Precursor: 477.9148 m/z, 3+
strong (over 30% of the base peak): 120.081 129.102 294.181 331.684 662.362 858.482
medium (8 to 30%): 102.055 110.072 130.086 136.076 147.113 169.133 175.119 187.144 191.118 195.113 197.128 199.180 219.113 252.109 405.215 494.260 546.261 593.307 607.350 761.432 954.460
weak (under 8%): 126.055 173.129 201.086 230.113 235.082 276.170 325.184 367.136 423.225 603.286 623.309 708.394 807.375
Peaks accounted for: 147.113 (y1+), 294.181 (y2+), 423.225 (y3+), 494.260 (y4+), 607.350 (y5+), 708.394 (y6+), 954.460 (y8+), 546.261 (y9++), 603.286 (y10++), 593.307 (b5+), 129.102 (y1-H2O+), 130.086 (y1-NH3+), 276.170 (y2-H2O+), 405.215 (y3-H2O+), 807.375 (b7-H2O+), 199.180 (a2+), 367.136 (int. NHD), 102.055 (imm(E)), 110.072 (imm(H)), 120.081 (imm(F))
Likeliest peptide: ILNHDMTLAEFK - very high
Formula: C64H102N16O19S
Calculated monoisotopic mass: 1430.7228 Da
Precursor mass error: -0.2 ppm
Explained intensity: 46%
Source protein: Heme A synthase COX15 (Cox15, Q8BJ03)
Observed mass: 1430.723 Da

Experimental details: The sample analysed here came from Mus musculus. The sample: genotype: wild type; material: intestine; extract: integral membrane fraction (carbonate-extracted); time: adult. Proteolysis was carried out with trypsin.